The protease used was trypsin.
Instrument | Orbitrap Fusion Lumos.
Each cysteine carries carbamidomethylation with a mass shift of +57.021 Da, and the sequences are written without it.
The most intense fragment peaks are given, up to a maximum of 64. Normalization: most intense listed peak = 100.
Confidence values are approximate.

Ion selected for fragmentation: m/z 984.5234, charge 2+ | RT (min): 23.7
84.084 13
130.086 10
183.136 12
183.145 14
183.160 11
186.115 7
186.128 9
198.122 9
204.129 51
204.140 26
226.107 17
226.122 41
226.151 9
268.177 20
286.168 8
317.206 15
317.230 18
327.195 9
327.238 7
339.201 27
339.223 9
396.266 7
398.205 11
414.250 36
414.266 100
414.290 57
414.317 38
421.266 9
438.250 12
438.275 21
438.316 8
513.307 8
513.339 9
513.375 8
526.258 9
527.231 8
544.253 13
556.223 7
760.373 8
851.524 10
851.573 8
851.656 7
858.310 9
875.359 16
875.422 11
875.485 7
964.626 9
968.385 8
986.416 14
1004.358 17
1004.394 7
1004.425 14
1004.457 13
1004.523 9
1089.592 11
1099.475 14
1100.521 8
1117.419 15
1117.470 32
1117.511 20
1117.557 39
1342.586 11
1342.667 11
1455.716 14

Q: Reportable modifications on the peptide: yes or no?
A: No.

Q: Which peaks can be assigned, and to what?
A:
204.129: y2
317.230: y3
414.266: y4
513.339: y5
851.524: y8
964.626: y9
544.253: b5
760.373: b7
875.359: b8
1004.425: b9
1117.511: b10
1342.586: b12
1455.716: b13
130.086: y1-NH3
186.128: y2-H2O
396.266: y4-H2O
398.205: b4-NH3
526.258: b5-H2O
527.231: b5-NH3
986.416: b9-H2O
1099.475: b10-H2O
339.201: internal-IPQ
438.275: internal-PQLV
84.084: imm. K-NH3

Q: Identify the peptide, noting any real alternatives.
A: KATNESEDEIPQLVPIGK
Confidence: confident, 99%

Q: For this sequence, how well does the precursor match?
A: The error is +5.6 ppm relative to the theoretical m/z of 984.5178.

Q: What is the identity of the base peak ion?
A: The annotation at m/z 414.266 is y4, which stands for the last 4 residues (PIGK), charge 1+.

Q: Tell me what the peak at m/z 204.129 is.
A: m/z 204.129: y2, the last 2 residues (GK), charge 1+.